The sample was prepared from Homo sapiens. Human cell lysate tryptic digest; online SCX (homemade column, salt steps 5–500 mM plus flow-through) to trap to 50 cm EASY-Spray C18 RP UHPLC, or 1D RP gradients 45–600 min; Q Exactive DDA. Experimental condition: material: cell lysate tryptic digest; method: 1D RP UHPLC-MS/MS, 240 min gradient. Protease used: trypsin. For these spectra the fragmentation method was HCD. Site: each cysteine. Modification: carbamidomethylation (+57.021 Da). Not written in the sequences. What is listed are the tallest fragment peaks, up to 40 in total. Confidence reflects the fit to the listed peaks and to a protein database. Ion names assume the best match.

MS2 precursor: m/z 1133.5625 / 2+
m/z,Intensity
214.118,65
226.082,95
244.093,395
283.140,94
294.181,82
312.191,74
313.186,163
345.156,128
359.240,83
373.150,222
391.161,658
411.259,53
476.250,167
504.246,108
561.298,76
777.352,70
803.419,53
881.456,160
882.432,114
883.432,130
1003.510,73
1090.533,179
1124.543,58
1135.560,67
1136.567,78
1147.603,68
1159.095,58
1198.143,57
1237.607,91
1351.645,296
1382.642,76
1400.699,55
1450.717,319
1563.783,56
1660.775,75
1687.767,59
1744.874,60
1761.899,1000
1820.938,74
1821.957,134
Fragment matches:
m/z 359.240: y3+
m/z 561.298: y5+
m/z 803.419: y7+
m/z 1003.510: y9+
m/z 1090.533: y10+
m/z 1237.607: y11+
m/z 1351.645: y12+
m/z 1450.717: y13+
m/z 1563.783: y14+
m/z 1761.899: y16+
m/z 881.456: y16++
m/z 244.093: b2+
m/z 391.161: b3+
m/z 504.246: b4+
m/z 1744.874: y16-NH3+
m/z 226.082: b2-H2O+
m/z 373.150: b3-H2O+
m/z 476.250: a4+
m/z 214.118: int(VN)
m/z 294.181: int(IPT-H2O)
m/z 312.191: int(IPT)
m/z 411.259: int(PTIV)
Interpretation: ENFIPTIVNFSAEEISDAIR isolated at M+1
Estimated probability: 0.90
Monoisotopic mass: 2264.1325 Da | Species: Homo sapiens | Observed mass: 2265.110 Da (M+1 peak)